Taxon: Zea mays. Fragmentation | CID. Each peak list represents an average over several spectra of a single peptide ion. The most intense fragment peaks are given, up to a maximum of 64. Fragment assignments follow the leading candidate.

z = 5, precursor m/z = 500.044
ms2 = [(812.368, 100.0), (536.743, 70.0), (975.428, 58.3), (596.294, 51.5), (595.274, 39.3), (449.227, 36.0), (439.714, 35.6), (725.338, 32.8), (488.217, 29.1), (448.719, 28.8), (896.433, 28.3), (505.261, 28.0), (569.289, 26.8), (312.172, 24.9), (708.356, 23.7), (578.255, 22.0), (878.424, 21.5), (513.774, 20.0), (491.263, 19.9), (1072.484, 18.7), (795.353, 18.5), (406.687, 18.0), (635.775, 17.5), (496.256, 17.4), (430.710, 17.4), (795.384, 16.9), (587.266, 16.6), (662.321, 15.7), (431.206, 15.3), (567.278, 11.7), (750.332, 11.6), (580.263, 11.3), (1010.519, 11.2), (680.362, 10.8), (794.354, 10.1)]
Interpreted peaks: y(2) (312.172), y(3) (449.227), y(4) (596.294), y(5) (725.338), y(6) (812.368), y(6)^2 (406.687), y(7) (975.428), y(7)^2 (488.217), y(8) (1072.484), y(8)^2 (536.743), y(9)^2 (587.266), b(5) (595.274), b(6) (708.356), b(7) (795.384), b(8) (896.433), b(8)^2 (448.719), b(9)^2 (505.261), b(10)^2 (569.289), b(12)^2 (662.321), y(6)-18 (794.354), y(10)-18^2 (635.775), b(8)-18 (878.424), b(8)-18^2 (439.714), b(9)-18^2 (496.256), a(5) (567.278), a(6) (680.362)
Call: KAEEHLSTLQADTPYSEFHHR (0.99)
Molecular formula: C109H162N32O36; Calculated monoisotopic mass: 2495.1829 Da; Intensity explained: 84%; Bond coverage: 14 of 20; Protein's organism: Zea mays; Residues whose order the peaks leave open: K1-H5, A11-D12, H20-R21